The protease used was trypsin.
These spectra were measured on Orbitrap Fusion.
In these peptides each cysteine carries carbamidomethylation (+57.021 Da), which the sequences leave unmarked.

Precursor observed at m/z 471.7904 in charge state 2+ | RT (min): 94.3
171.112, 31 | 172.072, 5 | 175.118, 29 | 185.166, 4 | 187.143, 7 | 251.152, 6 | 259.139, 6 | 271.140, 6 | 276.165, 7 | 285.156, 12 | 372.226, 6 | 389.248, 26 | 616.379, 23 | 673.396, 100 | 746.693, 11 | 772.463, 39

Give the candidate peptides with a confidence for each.
1. GLVGNIITR	99%

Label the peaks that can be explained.
y1 +R = 175.118, y2 +T = 276.165, y3 +I = 389.248, y5 +NI = 616.379, y6 +G = 673.396, y7 +V = 772.463, b2 +GL = 171.112, y2-NH3 = 259.139, y3-NH3 = 372.226, int GN = 172.072, int VGN = 271.140, int GNI = 285.156

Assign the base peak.
Assignment for m/z 673.396: y6, i.e. the last 6 residues (GNIITR), charge 1+.

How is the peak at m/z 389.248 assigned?
The peak at m/z 389.248 belongs to y3, i.e. the last 3 residues (ITR), charge 1+.

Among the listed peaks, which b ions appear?
b2.

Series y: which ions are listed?
y1, y2, y3, y5, y6 and y7.